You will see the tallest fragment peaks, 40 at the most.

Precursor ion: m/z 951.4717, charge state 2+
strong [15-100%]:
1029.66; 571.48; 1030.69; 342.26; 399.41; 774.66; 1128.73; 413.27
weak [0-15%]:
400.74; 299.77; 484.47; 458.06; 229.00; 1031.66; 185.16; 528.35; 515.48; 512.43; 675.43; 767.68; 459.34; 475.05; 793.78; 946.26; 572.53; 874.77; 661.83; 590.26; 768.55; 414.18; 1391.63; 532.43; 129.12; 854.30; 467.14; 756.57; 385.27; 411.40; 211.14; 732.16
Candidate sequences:
#1 LDLAVDFVPMDDPEAVR: very high
Modifications: none
Chemical formula: C84H132N20O28S
Bond coverage: 8 of 16
Peaks accounted for:
1029.66,y9
571.48,y5
1030.69,y9 M+1
342.26,b3
774.66,b7
1128.73,y10
413.27,b4
484.47,a5
458.06,y8-18^2
229.00,b2
515.48,y9^2
512.43,b5
572.53,y5 M+1
467.14,y8^2
756.57,b7-18
385.27,a4
211.14,b2-18

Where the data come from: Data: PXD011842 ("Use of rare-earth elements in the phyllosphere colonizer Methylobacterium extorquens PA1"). Organism of origin: Methylorubrum extorquens PA1. Sample details: strain: PA1; material: bacterial cells. The proteins were cleaved with trypsin. Fragmentation was carried out by HCD, with Orbitrap Fusion as the instrument. Expect fragment mass errors of up to 0.5 m/z.